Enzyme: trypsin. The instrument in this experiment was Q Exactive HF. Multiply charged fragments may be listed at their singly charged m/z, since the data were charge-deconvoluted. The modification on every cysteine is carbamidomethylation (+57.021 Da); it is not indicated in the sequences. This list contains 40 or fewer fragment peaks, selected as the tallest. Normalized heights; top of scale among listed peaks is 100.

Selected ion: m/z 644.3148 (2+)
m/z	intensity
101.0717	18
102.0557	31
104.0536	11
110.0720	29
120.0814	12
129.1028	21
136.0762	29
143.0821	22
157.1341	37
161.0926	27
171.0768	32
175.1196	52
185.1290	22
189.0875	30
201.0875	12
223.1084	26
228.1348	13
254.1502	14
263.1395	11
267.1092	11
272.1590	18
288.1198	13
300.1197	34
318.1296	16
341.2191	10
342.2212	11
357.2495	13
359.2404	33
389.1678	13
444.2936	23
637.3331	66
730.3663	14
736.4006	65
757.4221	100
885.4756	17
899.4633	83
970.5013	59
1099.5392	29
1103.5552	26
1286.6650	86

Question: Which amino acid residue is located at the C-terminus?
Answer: R, that is, arginine.

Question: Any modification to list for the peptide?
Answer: The answer is no.

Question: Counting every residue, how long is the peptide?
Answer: 11 residues in total.

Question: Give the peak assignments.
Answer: 102.0557 = immonium E | 136.0762 = immonium Y | 157.1341 = internal AI-CO | 161.0926 = a2 | 171.0768 = b2-H2O | 175.1196 = y1 | 185.1290 = internal AI | 189.0875 = b2 | 201.0875 = internal EA | 263.1395 = internal YV | 288.1198 = internal SEA | 300.1197 = b3-H2O | 318.1296 = b3 | 359.2404 = y3 | 389.1678 = b4 | 637.3331 = y5 | 736.4006 = y6 | 899.4633 = y7 | 970.5013 = y8 | 1099.5392 = y9

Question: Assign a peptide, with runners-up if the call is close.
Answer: TSEAYVYDAIR
Assignment confidence: 99%